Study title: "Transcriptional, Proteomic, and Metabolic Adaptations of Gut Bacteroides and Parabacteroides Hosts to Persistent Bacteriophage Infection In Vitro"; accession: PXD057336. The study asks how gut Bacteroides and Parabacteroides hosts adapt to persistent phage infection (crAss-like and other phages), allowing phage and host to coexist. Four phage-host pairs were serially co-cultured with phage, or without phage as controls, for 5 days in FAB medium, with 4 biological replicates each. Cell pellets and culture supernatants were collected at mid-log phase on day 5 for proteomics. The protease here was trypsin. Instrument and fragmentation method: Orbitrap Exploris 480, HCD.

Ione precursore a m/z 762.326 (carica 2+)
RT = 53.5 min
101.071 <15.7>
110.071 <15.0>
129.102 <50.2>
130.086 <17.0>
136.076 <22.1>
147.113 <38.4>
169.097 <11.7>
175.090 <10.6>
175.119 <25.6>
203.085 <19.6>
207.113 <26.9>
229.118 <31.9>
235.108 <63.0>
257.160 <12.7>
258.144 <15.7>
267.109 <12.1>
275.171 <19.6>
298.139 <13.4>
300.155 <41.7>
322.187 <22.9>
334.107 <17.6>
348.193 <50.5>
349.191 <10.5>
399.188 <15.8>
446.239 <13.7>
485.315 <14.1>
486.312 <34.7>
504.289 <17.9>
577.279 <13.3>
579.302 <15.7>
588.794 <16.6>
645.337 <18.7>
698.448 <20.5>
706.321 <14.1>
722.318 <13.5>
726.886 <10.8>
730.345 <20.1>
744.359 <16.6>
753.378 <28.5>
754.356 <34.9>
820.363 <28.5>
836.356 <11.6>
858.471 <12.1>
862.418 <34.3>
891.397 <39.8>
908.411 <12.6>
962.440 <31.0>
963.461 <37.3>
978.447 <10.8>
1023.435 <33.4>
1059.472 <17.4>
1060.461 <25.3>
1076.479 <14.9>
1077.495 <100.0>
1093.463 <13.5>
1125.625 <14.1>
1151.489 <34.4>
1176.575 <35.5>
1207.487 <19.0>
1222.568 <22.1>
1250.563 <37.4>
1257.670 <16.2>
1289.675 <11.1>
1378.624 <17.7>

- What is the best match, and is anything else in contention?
  IDAM(+15.99)DAANEMNNAK - 98%

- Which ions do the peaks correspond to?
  {"129.102": "y1-H2O+", "300.155": "b3+", "891.397": "y8+", "147.113": "y1+", "229.118": "b2+", "962.440": "y9+", "820.363": "y7+", "1207.487": "y11-NH3+", "334.107": "internal DAM(+15.99)", "130.086": "y1-NH3+", "706.321": "y6+", "446.239": "y4+", "577.279": "y5+"}
Likely also present: RFMGETWDQVQK, charge 2, m/z 762.87; its peaks: y2+ 275.171, b7+ 908.411, b8+ 1023.435, b9+ 1151.489, b10+ 1250.563, b11+ 1378.624